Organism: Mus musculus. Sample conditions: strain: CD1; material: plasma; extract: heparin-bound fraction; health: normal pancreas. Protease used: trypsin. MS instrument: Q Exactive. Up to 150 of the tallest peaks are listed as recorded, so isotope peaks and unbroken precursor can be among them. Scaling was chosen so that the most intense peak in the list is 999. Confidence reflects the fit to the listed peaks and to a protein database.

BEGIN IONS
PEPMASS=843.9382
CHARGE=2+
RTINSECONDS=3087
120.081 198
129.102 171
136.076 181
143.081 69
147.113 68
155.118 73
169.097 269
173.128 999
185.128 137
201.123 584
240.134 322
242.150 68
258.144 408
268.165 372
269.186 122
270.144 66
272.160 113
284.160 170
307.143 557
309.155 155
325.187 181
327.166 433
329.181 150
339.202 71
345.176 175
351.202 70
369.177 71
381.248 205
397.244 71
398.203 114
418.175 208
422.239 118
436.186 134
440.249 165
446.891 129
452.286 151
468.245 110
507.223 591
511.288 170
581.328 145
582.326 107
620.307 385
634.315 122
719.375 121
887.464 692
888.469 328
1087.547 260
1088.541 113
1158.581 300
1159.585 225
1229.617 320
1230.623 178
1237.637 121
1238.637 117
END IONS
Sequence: SLGSLAAAEPAVIAEC(cam)K [99%]
PTMs: carbamidomethylation on C16 | Formula: C72H123N19O25S | Precursor mass error: -2.4 ppm | Bonds covered: 13 of 16 | Protein: Platelet-derived growth factor subunit B (Pdgfb, P31240) | Protein's organism: Mus musculus | Observed mass: 1685.862 Da
Fragment matches: y_1-H2O 129.102, int. AA 143.081, y_1 147.113, int. PA 169.097, a_2 173.128, int. LA 185.128, b_2 201.123, b_3-H2O 240.134, b_3 258.144, int. PAV 268.165, int. SLA 272.160, y_2 307.143, b_4-H2O 327.166, int. GSLA 329.181, b_4 345.176, int. AAEP 369.177, int. PAVI 381.248, y_3-H2O 418.175, y_3 436.186, b_5-H2O 440.249, int. PAVIA 452.286, y_4 507.223, b_6-H2O 511.288, int. PAVIAE 581.328, int. PAVIAE isotope 582.326, y_5 620.307, y_6 719.375, y_8 887.464, y_8 isotope 888.469, y_10 1087.547, y_10 isotope 1088.541, y_11 1158.581, y_11 isotope 1159.585, y_12 1229.617, y_12 isotope 1230.623